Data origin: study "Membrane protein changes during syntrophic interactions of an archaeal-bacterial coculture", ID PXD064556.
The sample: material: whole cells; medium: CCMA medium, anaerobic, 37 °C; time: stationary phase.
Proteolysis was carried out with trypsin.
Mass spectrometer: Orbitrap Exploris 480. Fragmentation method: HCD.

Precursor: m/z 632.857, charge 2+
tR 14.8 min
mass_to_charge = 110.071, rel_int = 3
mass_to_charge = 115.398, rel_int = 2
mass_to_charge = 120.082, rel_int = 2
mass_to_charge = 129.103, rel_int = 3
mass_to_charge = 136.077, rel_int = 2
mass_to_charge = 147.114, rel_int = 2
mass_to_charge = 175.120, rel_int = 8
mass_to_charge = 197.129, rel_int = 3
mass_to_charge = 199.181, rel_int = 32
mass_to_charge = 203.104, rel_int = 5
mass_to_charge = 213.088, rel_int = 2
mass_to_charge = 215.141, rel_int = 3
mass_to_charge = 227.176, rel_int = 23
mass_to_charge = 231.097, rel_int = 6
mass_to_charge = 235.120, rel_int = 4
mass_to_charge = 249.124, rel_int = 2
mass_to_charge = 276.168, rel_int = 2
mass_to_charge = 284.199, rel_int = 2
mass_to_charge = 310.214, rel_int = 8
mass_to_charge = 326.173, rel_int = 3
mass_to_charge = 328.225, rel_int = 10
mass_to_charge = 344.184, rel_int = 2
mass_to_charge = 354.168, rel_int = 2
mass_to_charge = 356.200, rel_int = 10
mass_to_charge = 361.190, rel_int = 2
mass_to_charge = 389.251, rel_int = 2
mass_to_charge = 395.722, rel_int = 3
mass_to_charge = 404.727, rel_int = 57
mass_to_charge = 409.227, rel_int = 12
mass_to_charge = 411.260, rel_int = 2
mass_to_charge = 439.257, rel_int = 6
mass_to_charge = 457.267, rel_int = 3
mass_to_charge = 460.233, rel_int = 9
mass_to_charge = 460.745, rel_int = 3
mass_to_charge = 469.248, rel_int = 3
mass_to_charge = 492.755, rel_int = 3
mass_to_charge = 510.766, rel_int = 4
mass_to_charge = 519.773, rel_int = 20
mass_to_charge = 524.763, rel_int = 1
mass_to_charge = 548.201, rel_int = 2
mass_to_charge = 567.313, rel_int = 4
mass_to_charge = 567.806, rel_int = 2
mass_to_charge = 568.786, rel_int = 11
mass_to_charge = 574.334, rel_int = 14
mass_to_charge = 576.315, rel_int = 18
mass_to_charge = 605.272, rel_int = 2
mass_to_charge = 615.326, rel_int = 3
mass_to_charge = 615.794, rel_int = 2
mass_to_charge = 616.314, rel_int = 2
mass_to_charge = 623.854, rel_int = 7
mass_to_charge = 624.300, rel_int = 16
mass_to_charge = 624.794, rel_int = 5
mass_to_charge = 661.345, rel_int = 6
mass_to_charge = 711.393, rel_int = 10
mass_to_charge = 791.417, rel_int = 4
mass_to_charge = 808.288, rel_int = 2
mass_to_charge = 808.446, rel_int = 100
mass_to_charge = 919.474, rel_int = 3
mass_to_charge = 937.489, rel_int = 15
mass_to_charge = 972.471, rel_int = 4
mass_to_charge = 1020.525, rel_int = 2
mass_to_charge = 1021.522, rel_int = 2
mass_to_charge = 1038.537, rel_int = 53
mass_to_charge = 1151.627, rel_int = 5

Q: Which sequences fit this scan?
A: ILTEPHNALTR
Estimated confidence: almost certain

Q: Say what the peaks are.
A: imm(H) at 110.071, y1 at 175.120, int LT-H2O at 197.129, a2 at 199.181, int TE-CO at 203.104, int TE-H2O at 213.088, int LT at 215.141, b2 at 227.176, int TE at 231.097, int PH at 235.120, y2 at 276.168, b3-H2O at 310.214, int LTE-H2O at 326.173, b3 at 328.225, int LTE at 344.184, y6++ at 356.200, y3 at 389.251, y7-H2O++ at 395.722, y7++ at 404.727, b4-H2O at 439.257, b4 at 457.267, y8++ at 469.248, y9-H2O++ at 510.766, y9++ at 519.773, y10-H2O++ at 567.313, y10-NH3++ at 567.806, y5 at 574.334, y10++ at 576.315, parent-H2O++ at 623.854, y6 at 711.393, y7-NH3 at 791.417, y7 at 808.446, y8-H2O at 919.474, y8 at 937.489, y9-H2O at 1020.525, y9 at 1038.537, y10 at 1151.627

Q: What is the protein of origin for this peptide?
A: ATP-dependent protease ATPase subunit HslU (hslU, Q72C17, Nitratidesulfovibrio vulgaris), residues 341 to 351.